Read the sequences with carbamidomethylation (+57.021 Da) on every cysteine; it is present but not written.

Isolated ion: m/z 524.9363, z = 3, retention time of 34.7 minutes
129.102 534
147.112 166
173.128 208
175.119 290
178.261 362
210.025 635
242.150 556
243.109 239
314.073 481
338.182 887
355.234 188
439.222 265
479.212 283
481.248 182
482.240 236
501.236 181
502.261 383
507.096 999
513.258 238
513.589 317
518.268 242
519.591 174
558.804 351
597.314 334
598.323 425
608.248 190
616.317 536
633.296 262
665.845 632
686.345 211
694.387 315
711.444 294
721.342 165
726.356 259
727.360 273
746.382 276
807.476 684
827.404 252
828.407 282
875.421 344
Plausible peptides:
#1 NQVDLKELDQSQR [0.99]
PTMs: none
Bond coverage: 9 of 12
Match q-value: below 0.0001
Organism: Mus musculus
Order not shown by the fragments: N1-Q2, Q10-Q12
Fragment matches: 175.119 (y1) | 518.268 (y4) | 633.296 (y5) | 746.382 (y6) | 875.421 (y7) | 502.261 (y8^2) | 558.804 (y9^2) | 616.317 (y10^2) | 665.845 (y11^2) | 243.109 (b2)
Likely co-fragmented peptide: LQLIKDYR, 2+, precursor 524.81. Ions: 242.150 (b2) | 338.182 (y2) | 355.234 (b3) | 694.387 (y5) | 711.444 (b6) | 807.476 (y6)

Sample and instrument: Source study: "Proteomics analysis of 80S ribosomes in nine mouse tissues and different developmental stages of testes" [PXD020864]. Organism of origin: Mus musculus. Conditions of this sample: material: kidney; time: adult; extract: 80S ribosome (monosome) proteins. For digestion, trypsin was used. These are HCD spectra acquired on Orbitrap Fusion Lumos.